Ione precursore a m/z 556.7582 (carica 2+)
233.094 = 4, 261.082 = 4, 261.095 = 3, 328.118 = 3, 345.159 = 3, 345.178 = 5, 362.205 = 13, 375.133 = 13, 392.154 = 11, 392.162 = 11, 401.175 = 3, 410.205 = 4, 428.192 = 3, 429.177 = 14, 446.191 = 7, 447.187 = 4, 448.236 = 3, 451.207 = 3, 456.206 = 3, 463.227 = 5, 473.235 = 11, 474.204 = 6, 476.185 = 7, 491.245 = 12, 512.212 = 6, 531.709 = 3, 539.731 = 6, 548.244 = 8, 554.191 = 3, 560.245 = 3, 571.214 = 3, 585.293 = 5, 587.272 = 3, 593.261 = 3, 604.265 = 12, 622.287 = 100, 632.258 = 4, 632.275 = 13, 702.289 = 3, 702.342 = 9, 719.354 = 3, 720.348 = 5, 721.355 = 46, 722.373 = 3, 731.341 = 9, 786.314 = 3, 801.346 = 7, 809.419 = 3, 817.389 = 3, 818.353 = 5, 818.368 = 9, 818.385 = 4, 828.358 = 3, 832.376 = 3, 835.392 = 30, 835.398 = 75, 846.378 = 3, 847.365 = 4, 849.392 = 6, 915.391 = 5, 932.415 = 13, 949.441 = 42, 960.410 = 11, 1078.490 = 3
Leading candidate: YNNVMENTK
Confidence: 99%
Monoisotopic mass: 1111.4968 Da
Error: +4.5 ppm
Bond coverage: 6 of 8
From protein: Thiol-activated cytolysin (D1632_06860, A0A3M7LD21)
Location: 301-309
Residues the ladder does not order: N7-K9
Ions assigned:
int. NVM: 345.159
y3-NH3+: 345.178
y3+: 362.205
b3-NH3+: 375.133
b3+: 392.154
y4-H2O+: 473.235
int. NVME: 474.204
y4+: 491.245
precursor-NH3++: 548.244
y5+: 622.287
y6+: 721.355
y7-H2O+: 817.389
y7-NH3+: 818.368
y7+: 835.398
y8-NH3+: 932.415
y8+: 949.441

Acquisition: Sample: Chryseobacterium nematophagum. Sample conditions: material: culture supernatant (secreted proteins); genotype: wild type; time: overnight culture; extract: TCA precipitation. The peptides result from digestion with trypsin. Spectra from timsTOF HT.